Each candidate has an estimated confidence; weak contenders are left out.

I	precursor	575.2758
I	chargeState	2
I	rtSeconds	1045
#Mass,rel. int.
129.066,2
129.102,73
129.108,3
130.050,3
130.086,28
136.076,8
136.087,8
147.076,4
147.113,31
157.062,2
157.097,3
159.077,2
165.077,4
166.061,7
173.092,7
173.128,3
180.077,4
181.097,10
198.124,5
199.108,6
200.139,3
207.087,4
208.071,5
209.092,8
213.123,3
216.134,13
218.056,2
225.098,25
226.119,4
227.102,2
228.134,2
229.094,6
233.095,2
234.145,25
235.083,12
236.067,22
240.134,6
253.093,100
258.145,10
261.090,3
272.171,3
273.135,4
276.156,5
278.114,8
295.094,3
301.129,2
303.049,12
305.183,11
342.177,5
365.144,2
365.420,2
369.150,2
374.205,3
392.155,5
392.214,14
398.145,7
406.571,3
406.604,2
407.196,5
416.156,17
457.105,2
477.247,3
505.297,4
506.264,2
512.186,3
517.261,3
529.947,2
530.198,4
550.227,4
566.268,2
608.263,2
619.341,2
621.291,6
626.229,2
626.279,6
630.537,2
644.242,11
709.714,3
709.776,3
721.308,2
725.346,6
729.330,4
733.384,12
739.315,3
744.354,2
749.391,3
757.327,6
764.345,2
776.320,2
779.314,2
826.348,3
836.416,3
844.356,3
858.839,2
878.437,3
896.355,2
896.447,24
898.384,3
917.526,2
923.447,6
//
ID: EPSSKDVMEK (high)
Monoisotopic mass: 1148.5383 Da; Error: -1.1 ppm
Annotation:
- 129.102: y1-H2O
- 147.113: y1
- 130.086: y1-NH3
- 258.145: y2-H2O
- 209.092: b2-H2O
- 199.108: a2
- 923.447: y8
- 725.346: b7-H2O
- 626.279: b6-H2O
- 621.291: y5
- 276.156: y2
- 407.196: y3
- 749.391: y6
- 836.416: y7
- 506.264: y4
- 566.268: precursor-H2O(2+)
- 227.102: b2

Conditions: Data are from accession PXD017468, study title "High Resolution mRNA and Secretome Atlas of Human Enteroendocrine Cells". The material is from Homo sapiens. Sample details: material: organoid conditioned medium; treatment: forskolin; dose: 10 µM; time: 24 h secretion after 5 days differentiation; extract: 10 kDa filtrate, endogenous peptides. Enzymatic digestion was performed using trypsin. Acquired on Q Exactive HF with HCD.